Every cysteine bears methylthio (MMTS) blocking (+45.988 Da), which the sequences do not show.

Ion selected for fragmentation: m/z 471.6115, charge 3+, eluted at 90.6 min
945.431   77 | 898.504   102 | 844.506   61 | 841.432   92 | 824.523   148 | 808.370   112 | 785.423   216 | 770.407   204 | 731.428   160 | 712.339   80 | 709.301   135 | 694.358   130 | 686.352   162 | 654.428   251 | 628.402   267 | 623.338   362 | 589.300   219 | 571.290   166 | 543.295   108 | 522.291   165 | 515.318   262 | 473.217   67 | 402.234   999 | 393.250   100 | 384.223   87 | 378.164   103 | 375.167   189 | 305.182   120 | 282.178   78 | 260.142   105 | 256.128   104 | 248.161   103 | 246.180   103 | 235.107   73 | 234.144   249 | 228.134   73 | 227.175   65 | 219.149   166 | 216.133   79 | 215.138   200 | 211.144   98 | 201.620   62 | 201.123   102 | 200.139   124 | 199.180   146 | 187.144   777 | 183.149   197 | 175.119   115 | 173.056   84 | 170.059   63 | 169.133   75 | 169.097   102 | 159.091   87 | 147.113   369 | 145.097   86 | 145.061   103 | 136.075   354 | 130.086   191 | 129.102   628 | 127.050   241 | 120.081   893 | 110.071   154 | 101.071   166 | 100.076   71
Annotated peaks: y1 +K at 147.113; y2 +S at 234.144; y3 +A at 305.182; y4 +P at 402.234; y4 2+ at 201.620; y5 +L at 515.318; y6 +I at 628.402; y8 +PV at 824.523; b2 +TI at 215.138; b5 +MKD at 589.300; b6 +P at 686.352; b7 +V at 785.423; b8 +I at 898.504; y1-H2O at 129.102; y1-NH3 at 130.086; y2-H2O at 216.133; y4-H2O at 384.223; b5-H2O at 571.290; a2 at 187.144; internal-PAS at 256.128; internal-LPA at 282.178; internal-MKD at 375.167
Leading candidate: TIMKDPVILPASK - 99%
PTMs: none
Molecular formula: C64H113N15O18S
Calculated mass: 1411.8109 Da
Error: +1.3 ppm
Intensity explained: 48%
Source protein: E4 ubiquitin-protein ligase UFD2 (UFD2, P54860)
Neutral mass: 1411.813 Da
Specificity: one end was not made by the enzyme
Order not shown by the fragments: T1-I2, M3-D5

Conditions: Sample organism: Saccharomyces cerevisiae. Sample conditions: material: whole cell lysate, affinity pulldown eluate; medium: YPD; time: mid-exponential phase. The protein sample was treated with trypsin for digestion. MS instrument: Q Exactive.